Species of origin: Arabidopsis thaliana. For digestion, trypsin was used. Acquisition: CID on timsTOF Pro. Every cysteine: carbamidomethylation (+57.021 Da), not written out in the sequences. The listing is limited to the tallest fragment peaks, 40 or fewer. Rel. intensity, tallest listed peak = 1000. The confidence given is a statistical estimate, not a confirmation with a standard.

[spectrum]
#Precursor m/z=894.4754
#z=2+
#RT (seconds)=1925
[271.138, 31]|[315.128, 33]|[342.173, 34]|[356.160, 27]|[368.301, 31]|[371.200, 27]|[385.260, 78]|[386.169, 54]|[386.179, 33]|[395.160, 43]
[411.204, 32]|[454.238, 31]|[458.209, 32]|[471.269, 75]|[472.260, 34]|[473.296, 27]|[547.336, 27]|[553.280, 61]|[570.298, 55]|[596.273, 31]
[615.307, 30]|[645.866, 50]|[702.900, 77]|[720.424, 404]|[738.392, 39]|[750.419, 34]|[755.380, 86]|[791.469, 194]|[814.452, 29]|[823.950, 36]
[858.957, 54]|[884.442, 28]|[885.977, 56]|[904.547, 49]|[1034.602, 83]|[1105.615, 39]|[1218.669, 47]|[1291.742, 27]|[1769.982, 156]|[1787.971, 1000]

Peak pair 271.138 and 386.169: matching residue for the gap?
The spacing comes out at 115.031. That corresponds to aspartate (D), residue mass 115.027.

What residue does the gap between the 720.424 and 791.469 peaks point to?
They sit 71.045 apart, and that matches alanine (A) (residue mass 71.037).

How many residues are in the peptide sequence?
A total of 17 residues.

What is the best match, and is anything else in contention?
- AAQDIANAELAPTHPIR (confidence 99%)

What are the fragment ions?
y3 385.260, y6 720.424, y7 791.469, y8 904.547, y11 1218.669, y16++ 858.957, b3 271.138, b4 386.169, b6 570.298, b8 755.380, y14-H2O++ 750.419, y15-H2O++ 814.452, precursor-NH3++ 885.977, precursor 1787.971

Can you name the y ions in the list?
y3, y6, y7, y8, y11 and y16.

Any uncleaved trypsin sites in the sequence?
Missed cleavages: none.

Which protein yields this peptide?
14-3-3-like protein GF14 phi (GRF4, P46077), residues 163 to 179; it is shared, with other genes numbering 3.